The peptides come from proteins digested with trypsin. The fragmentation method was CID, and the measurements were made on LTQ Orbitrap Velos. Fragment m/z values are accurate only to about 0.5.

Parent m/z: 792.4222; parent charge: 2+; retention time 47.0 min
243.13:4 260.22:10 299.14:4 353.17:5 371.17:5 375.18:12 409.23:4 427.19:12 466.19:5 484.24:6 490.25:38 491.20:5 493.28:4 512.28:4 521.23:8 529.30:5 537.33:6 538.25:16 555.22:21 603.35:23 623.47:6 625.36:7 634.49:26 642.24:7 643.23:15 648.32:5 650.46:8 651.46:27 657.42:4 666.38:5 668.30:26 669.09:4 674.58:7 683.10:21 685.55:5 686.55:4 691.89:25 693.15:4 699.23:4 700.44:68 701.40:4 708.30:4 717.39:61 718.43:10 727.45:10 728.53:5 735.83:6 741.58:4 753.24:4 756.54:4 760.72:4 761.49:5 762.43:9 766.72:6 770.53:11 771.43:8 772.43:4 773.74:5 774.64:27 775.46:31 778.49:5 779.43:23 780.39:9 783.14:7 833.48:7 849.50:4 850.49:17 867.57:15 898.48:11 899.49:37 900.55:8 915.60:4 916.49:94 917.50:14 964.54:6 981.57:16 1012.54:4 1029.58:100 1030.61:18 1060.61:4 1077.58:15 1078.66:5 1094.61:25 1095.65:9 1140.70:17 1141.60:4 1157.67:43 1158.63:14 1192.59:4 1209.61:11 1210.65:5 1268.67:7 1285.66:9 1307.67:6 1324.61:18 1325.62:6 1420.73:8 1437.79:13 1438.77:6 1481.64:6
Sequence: LANQQLQANIDDLK
Estimated probability: 0.99
Chemical formula: C67H114N20O24; Calculated mass: 1582.8315 Da; Error: -1.0 ppm; Backbone bonds with an ion: 11 of 13; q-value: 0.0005; Stretches of unproven order: L1-A2, Q7-A8
Peak labels:
260.22  y2
375.18  y3
490.25  y4
603.35  y5
717.39  y6
916.49  y8
1029.58  y9
1157.67  y10
1285.66  y11
700.44  y12^2
299.14  b3
427.19  b4
555.22  b5
668.30  b6
867.57  b8
981.57  b9
1094.61  b10
1209.61  b11
1324.61  b12
1437.79  b13
243.13  y2-NH3
898.48  y8-H2O
899.49  y8-NH3
1012.54  y9-NH3
1268.67  y11-NH3
634.49  y11-H2O^2
409.23  b4-H2O
537.33  b5-H2O
538.25  b5-NH3
650.46  b6-H2O
651.46  b6-NH3
778.49  b7-H2O
779.43  b7-NH3
849.50  b8-H2O
850.49  b8-NH3
964.54  b9-NH3
1077.58  b10-NH3
1192.59  b11-NH3
1307.67  b12-NH3
1420.73  b13-NH3
491.20  y4+i
718.43  y6+i
780.39  b7-NH3+i
900.55  y8-NH3+i
917.50  y8+i
1030.61  y9+i
1078.66  b10-NH3+i
1095.65  b10+i
1158.63  y10+i
1210.65  b11+i
1325.62  b12+i
1438.77  b13+i